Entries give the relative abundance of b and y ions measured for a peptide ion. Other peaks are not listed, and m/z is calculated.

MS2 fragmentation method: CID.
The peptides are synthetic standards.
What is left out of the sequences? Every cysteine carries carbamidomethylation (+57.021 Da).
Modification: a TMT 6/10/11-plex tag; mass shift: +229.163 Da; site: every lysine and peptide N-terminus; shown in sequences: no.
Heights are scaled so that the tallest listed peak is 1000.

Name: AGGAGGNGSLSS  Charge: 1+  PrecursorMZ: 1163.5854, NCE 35
358.229 [40] b2 | 415.250 [90] b3 |
486.287 [200] b4 | 543.309 [120] b5 |
564.262 [10] y6 | 600.330 [150] b6 |
621.284 [10] y7 | 714.373 [390] b7 |
749.342 [10] y9 | 771.395 [260] b8 |
806.364 [20] y10 | 858.427 [790] b9 |
863.385 [80] y11 | 971.511 [890] b10 |
1058.543 [1000] b11

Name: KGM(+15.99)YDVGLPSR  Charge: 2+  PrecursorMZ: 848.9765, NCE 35
359.204 [40] y3 | 529.309 [30] y5 |
587.428 [60] b1 | 613.336 [20] b7^2+ |
628.378 [1000] y6 | 644.450 [20] b2 |
669.878 [30] b8^2+ | 743.405 [20] y7 |
761.921 [20] b10^2+ | 791.485 [10] b3 |
906.468 [10] y8 | 1069.575 [430] b5 |
1110.525 [40] y10 | 1168.644 [20] b6 |
1338.749 [50] b8 | 1522.834 [20] b10

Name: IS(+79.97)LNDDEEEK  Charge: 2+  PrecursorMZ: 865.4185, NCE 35
343.254 [170] b1 | 376.276 [310] y1 |
497.232 [70] y6^2+ | 505.318 [260] y2 |
510.253 [80] b2 | 623.337 [70] b3 |
634.361 [270] y3 | 694.295 [30] y9^2+ |
737.380 [320] b4 | 763.404 [1000] y4 |
852.407 [320] b5 | 878.430 [840] y5 |
967.434 [390] b6 | 993.457 [230] y6 |
1096.476 [80] b7 | 1107.500 [550] y7 |
1220.584 [580] y8 | 1225.519 [110] b8 |
1354.561 [140] b9 | 1387.583 [90] y9

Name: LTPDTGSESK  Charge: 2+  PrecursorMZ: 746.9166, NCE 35
343.254 [230] b1 | 368.706 [30] y5^2+ |
376.276 [120] y1 | 444.302 [470] b2 |
463.308 [190] y2 | 525.269 [40] y8^2+ |
541.355 [20] b3 | 575.793 [70] y9^2+ |
592.350 [50] y3 | 656.382 [520] b4 |
679.382 [90] y4 | 736.404 [100] y5 |
757.429 [20] b5 | 814.451 [30] b6 |
837.452 [600] y6 | 901.483 [20] b7 |
952.478 [50] y7 | 1030.525 [110] b8 |
1049.531 [1000] y8 | 1117.557 [60] b9 |
1150.579 [150] y9

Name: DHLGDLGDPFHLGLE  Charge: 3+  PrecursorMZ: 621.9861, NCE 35
261.145 [20] y2 | 284.658 [20] y5^2+ |
298.174 [30] b3^2+ | 318.166 [20] y3 |
326.684 [50] b4^2+ | 345.197 [20] b1 |
384.198 [540] b5^2+ | 406.719 [100] y7^2+ |
431.250 [60] y4 | 440.740 [250] b6^2+ |
464.232 [70] y8^2+ | 469.251 [230] b7^2+ |
482.256 [200] b2 | 492.743 [30] y9^2+ |
526.764 [1000] b8^2+ | 549.285 [100] y10^2+ |
568.309 [110] y5 | 575.291 [60] b9^2+ |
595.340 [120] b3 | 606.798 [110] y11^2+ |
635.309 [10] y12^2+ | 648.825 [30] b10^2+ |
652.362 [50] b4 | 691.851 [70] y13^2+ |
715.377 [30] y6 | 717.354 [110] b11^2+ |
760.381 [20] y14^2+ | 767.389 [50] b5 |
773.896 [40] b12^2+ | 802.407 [100] b13^2+ |
812.430 [360] y7 | 858.949 [200] b14^2+ |
880.473 [10] b6 | 927.457 [60] y8 |
984.479 [210] y9 | 1052.521 [40] b8 |
1097.563 [30] y10 | 1212.589 [10] y11 |
1269.611 [20] y12

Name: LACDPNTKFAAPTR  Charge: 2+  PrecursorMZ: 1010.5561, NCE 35
343.254 [50] b1 | 373.219 [50] y3 |
414.291 [40] b2 | 444.257 [20] y4 |
574.322 [50] b3 | 617.859 [20] y9^2+ |
662.362 [40] y6 | 666.385 [660] y10^2+ |
689.349 [900] b4 | 753.413 [20] b9^2+ |
786.402 [10] b5 | 788.932 [40] b10^2+ |
824.450 [60] b11^2+ | 839.433 [50] y13^2+ |
872.976 [10] b12^2+ | 900.445 [20] b6 |
923.500 [90] b13^2+ | 1001.492 [170] b7 |
1019.620 [10] y7 | 1120.668 [30] y8 |
1331.763 [1000] y10 | 1358.750 [20] b8 |
1446.790 [20] y11 | 1505.819 [20] b9 |
1576.856 [20] b10 | 1606.821 [40] y12 |
1647.893 [60] b11 | 1677.858 [60] y13 |
1845.993 [30] b13

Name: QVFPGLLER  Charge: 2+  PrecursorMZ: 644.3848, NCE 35
294.179 [10] y5^2+ | 304.162 [40] y2 |
342.706 [20] y6^2+ | 358.229 [750] b1 |
416.240 [20] y7^2+ | 417.246 [50] y3 |
457.297 [740] b2 | 465.774 [40] y8^2+ |
530.330 [50] y4 | 587.351 [190] y5 |
604.366 [970] b3 | 684.404 [700] y6 |
701.418 [60] b4 | 758.440 [330] b5 |
831.472 [790] y7 | 871.524 [570] b6 |
930.541 [1000] y8 | 984.608 [350] b7 |
1113.651 [590] b8

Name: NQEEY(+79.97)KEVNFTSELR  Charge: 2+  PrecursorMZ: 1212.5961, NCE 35
344.213 [80] b1 | 417.246 [130] y3 |
472.272 [270] b2 | 504.278 [280] y4 |
601.314 [680] b3 | 605.325 [220] y5 |
730.357 [570] b4 | 752.394 [550] y6 |
779.881 [170] b8^2+ | 836.903 [60] b9^2+ |
866.437 [950] y7 | 910.437 [120] b10^2+ |
912.443 [100] y12^2+ | 965.505 [890] y8 |
973.387 [160] b5 | 976.964 [60] y13^2+ |
1004.477 [40] b12^2+ | 1040.993 [940] y14^2+ |
1068.998 [340] b13^2+ | 1094.548 [370] y9 |
1125.540 [1000] b14^2+ | 1330.644 [170] b6 |
1451.806 [160] y10 | 1459.687 [540] b7 |
1558.755 [450] b8 | 1672.798 [360] b9 |
1694.835 [480] y11 | 1819.867 [170] b10 |
1823.878 [260] y12 | 1920.914 [40] b11 |
1952.920 [40] y13

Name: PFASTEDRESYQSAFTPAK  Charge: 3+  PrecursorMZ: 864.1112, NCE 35
272.686 [24] y3^2+ | 327.223 [12] b1 |
376.276 [381] y1 | 396.744 [12] y5^2+ |
447.313 [95] y2 | 474.291 [155] b2 |
475.779 [48] y7^2+ | 544.366 [869] y3 |
545.328 [393] b3 | 567.293 [60] b8^2+ |
621.340 [24] y9^2+ | 632.361 [167] b4 |
645.413 [333] y4 | 664.856 [24] y10^2+ |
675.330 [107] b10^2+ | 729.377 [24] y11^2+ |
733.408 [119] b5 | 756.862 [71] b11^2+ |
792.482 [333] y5 | 807.428 [976] y12^2+ |
820.891 [345] b12^2+ | 899.926 [428] b14^2+ |
929.463 [48] y14^2+ | 950.551 [167] y7 |
973.460 [571] b15^2+ | 977.478 [452] b7 |
979.987 [131] y15^2+ | 1023.984 [1000] b16^2+ |
1059.021 [179] y17^2+ | 1072.510 [60] b17^2+ |
1078.609 [60] y8 | 1108.029 [71] b18^2+ |
1132.555 [83] y18^2+ | 1133.579 [48] b8 |
1241.673 [36] y9 | 1262.621 [12] b9 |
1328.705 [48] y10 | 1349.653 [12] b10 |
1457.747 [48] y11 | 1512.717 [12] b11 |
1640.775 [24] b12 | 1798.844 [12] b14

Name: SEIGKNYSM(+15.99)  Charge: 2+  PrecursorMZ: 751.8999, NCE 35
253.085 [20] y2 | 317.202 [80] b1 |
446.245 [340] b2 | 487.308 [130] b5^2+ |
529.281 [50] y7^2+ | 530.192 [160] y4 |
544.329 [260] b6^2+ | 559.329 [190] b3 |
616.350 [60] b4 | 625.861 [680] b7^2+ |
669.377 [1000] b8^2+ | 887.449 [30] y5 |
944.471 [200] y6 | 973.608 [70] b5 |
1057.555 [220] y7 | 1087.651 [40] b6 |
1186.598 [70] y8 | 1250.714 [30] b7 |
1337.747 [10] b8

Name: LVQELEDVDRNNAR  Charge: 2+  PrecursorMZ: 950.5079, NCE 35
343.254 [83] b1 | 442.323 [111] b2 |
474.242 [194] y4 | 570.381 [111] b3 |
630.343 [472] y5 | 665.821 [28] y11^2+ |
699.424 [222] b4 | 745.370 [28] y6 |
770.912 [83] b11^2+ | 779.384 [83] y13^2+ |
812.508 [167] b5 | 827.934 [194] b12^2+ |
844.438 [500] y7 | 863.452 [222] b13^2+ |
959.465 [83] y8 | 1056.578 [1000] b7 |
1155.646 [56] b8 | 1201.592 [111] y10 |
1270.673 [917] b9 | 1330.635 [56] y11 |
1426.774 [28] b10 | 1540.817 [56] b11 |
1557.762 [56] y13 | 1654.860 [28] b12 |
1725.897 [139] b13

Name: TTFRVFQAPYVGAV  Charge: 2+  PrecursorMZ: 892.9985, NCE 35
331.218 [20] b1 | 345.213 [30] y4 |
432.266 [30] b2 | 508.277 [60] y5 |
555.319 [70] b7^2+ | 579.334 [30] b3 |
590.837 [110] b8^2+ | 603.835 [30] y11^2+ |
605.329 [230] y6 | 639.364 [180] b9^2+ |
676.366 [90] y7 | 677.369 [180] y12^2+ |
720.896 [1000] b10^2+ | 727.893 [40] y13^2+ |
735.435 [60] b4 | 770.430 [1000] b11^2+ |
798.940 [860] b12^2+ | 804.425 [110] y8 |
834.503 [850] b5 | 981.572 [90] b6 |
1109.630 [160] b7 | 1180.668 [380] b8 |
1206.663 [20] y11 | 1277.720 [10] b9 |
1353.731 [20] y12 | 1440.784 [100] b10 |
1454.779 [40] y13 | 1539.852 [10] b11

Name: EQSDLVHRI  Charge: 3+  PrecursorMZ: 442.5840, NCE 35
213.135 [167] y3^2+ | 262.669 [167] y4^2+ |
288.203 [100] y2 | 319.211 [233] y5^2+ |
359.213 [33] b1 | 376.724 [100] y6^2+ |
420.240 [33] y7^2+ | 425.262 [1000] y3 |
484.270 [300] y8^2+ | 487.271 [100] b2 |
519.775 [67] b7^2+ | 524.330 [500] y4 |
574.303 [67] b3 | 597.825 [67] b8^2+ |
637.414 [100] y5 | 689.330 [600] b4 |
802.414 [300] b5 | 901.483 [67] b6

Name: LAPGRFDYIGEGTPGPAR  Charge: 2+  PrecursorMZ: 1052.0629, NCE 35
343.254 [60] b1 | 400.230 [10] y4 |
414.291 [120] b2 | 497.283 [90] y5 |
598.331 [20] y6 | 655.352 [360] y7 |
724.467 [50] b5 | 753.401 [10] b12^2+ |
768.384 [10] y14^2+ | 784.395 [20] y8 |
803.925 [40] b13^2+ | 841.416 [70] y9 |
845.421 [110] y16^2+ | 852.451 [20] b14^2+ |
871.535 [40] b6 | 880.939 [70] y17^2+ |
929.488 [10] b16^2+ | 954.500 [60] y10 |
965.007 [80] b17^2+ | 986.562 [1000] b7 |
1117.564 [1000] y11 | 1149.625 [40] b8 |
1232.591 [60] y12 | 1262.709 [50] b9 |
1319.731 [50] b10 | 1379.659 [80] y13 |
1448.774 [380] b11 | 1505.795 [40] b12 |
1606.843 [110] b13 | 1689.834 [20] y16 |
1760.917 [30] b15 | 1929.007 [80] b17